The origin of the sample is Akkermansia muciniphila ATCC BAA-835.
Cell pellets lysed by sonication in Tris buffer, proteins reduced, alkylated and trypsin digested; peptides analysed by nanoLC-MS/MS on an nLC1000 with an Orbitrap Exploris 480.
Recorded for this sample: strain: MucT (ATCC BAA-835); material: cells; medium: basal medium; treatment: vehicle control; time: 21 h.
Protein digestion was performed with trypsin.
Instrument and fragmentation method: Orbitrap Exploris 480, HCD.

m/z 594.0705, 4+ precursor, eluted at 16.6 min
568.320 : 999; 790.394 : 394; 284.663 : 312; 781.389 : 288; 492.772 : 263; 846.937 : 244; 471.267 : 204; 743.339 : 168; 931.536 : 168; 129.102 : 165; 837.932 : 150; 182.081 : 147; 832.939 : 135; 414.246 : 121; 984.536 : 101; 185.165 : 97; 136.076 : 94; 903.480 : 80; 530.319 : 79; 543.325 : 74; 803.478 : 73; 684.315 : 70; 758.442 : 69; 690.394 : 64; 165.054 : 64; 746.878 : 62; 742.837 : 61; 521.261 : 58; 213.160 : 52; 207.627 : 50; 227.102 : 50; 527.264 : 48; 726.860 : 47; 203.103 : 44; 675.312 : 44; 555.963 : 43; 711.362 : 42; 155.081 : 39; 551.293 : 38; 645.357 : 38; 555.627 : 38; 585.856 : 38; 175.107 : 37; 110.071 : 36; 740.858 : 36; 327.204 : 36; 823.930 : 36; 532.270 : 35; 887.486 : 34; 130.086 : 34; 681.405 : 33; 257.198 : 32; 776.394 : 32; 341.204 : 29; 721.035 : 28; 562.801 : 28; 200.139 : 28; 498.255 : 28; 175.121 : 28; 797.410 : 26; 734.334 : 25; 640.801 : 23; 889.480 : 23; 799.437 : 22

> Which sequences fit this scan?
LVNAGKTDEARHEASILPGPAAR
ID confidence: high
Next best: none

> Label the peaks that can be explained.
110.071  immonium H
155.081  int(PG)
175.121  y1
185.165  a2
207.627  y4²⁺
213.160  b2
284.663  y6²⁺
327.204  b3
341.204  y7²⁺
414.246  y4
471.267  y5
498.255  b14³⁺
527.264  b15³⁺
551.293  y6-NH3
568.320  y6
681.405  y7
711.362  b13²⁺
721.035  y21³⁺
746.878  b14²⁺
781.389  b15-H2O²⁺
790.394  b15²⁺
799.437  b8
837.932  b16-H2O²⁺
846.937  b16²⁺
903.480  b17²⁺
Probably mixed in: KKQLFPAISR, 2+, precursor 594.37. Ions: b2 257.198, y5 543.325, y6 690.394, y7 803.478, y8 931.536